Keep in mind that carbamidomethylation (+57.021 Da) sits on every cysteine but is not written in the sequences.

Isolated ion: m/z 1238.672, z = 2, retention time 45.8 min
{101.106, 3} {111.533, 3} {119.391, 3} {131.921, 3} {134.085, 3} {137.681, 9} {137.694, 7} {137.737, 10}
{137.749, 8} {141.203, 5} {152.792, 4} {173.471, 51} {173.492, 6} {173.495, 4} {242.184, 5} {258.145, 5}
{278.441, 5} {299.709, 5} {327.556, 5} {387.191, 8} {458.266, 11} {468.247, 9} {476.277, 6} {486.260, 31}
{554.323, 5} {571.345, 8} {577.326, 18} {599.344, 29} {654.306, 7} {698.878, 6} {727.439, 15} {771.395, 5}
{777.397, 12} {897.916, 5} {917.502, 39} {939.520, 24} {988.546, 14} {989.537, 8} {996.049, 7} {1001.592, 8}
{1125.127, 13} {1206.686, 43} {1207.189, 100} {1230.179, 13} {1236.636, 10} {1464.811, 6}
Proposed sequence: VETGVIKPGM(+15.99)IVTFAPSGVTTEVK [fairly confident, 90%]
Mods: oxidation on M10 | Formula: C111H186N26O35S | Monoisotopic mass: 2475.3295 Da | Bond coverage: 9 of 23 | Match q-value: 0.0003
Assignments: 476.28 = y4, 577.33 = y5, 917.50 = y9, 988.55 = y10, 1236.64 = y12, 939.52 = y18²⁺, 996.05 = y19²⁺, 387.19 = b4, 486.26 = b5, 599.34 = b6, 727.44 = b7, 458.27 = y4-H2O, 468.25 = b5-H2O, 1206.69 = precursor-CH4SO²⁺, 1230.18 = precursor-NH3²⁺, 258.15 = internal TGV, 1207.19 = precursor-CH4SO²⁺ iso1

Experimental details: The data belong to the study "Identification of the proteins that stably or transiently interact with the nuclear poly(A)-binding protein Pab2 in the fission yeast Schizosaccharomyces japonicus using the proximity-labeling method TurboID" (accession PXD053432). The analysed material came from Schizosaccharomyces japonicus. Experimental condition: material: vegetative cells; genotype: Pab2-TurboID fusion; treatment: bait: Pab2-TurboID proximity labeling; extract: streptavidin enrichment of biotinylated proteins. The digesting enzyme was trypsin. Spectra were recorded on Orbitrap Fusion using HCD fragmentation.